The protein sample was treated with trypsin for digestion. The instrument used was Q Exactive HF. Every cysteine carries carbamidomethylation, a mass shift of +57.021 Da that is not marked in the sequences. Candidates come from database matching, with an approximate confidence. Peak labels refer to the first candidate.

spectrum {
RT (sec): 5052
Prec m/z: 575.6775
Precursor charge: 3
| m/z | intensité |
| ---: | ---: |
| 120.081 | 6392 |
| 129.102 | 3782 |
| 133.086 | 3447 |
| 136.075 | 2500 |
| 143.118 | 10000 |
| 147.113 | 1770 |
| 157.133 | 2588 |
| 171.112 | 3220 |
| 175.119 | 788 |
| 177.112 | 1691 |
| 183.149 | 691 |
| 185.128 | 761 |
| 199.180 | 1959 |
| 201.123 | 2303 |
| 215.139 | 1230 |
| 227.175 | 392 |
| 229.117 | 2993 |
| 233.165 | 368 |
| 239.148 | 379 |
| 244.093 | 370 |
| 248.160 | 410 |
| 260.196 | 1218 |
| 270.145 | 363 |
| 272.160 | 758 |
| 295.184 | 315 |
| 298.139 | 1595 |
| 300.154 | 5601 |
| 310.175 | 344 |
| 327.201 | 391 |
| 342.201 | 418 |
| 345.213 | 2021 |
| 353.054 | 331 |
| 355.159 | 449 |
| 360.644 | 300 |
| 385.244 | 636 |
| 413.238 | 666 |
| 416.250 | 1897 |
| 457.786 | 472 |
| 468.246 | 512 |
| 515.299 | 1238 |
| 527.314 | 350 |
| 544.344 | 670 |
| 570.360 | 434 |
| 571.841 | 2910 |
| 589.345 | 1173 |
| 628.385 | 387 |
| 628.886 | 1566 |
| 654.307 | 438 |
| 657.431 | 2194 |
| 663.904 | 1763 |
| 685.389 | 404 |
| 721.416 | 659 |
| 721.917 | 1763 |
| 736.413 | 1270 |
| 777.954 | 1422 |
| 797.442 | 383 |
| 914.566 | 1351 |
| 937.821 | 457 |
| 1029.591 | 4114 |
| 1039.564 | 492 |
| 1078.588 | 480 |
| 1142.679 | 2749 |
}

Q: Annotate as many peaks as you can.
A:
129.102  y1-H2O
143.118  a2
147.113  y1
157.133  int. AI-CO
171.112  b2
185.128  int. AI
199.180  int. II-CO
201.123  int. SI
227.175  int. II
229.117  int. ID
248.160  y2
270.145  int. APT
300.154  int. IDA
327.201  y3-H2O
342.201  int. IID
345.213  y3
413.238  int. IIDA
416.250  y4
457.786  y9²⁺
515.299  y10²⁺
527.314  y5-NH3
544.344  y5
571.841  y11²⁺
628.385  y12²⁺
657.431  y6
663.904  y13²⁺
721.416  y14²⁺
777.954  y15²⁺
914.566  y9
1029.591  y10
1142.679  y11

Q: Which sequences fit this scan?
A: GIIDAILDGSILKAPTK
Certainty: high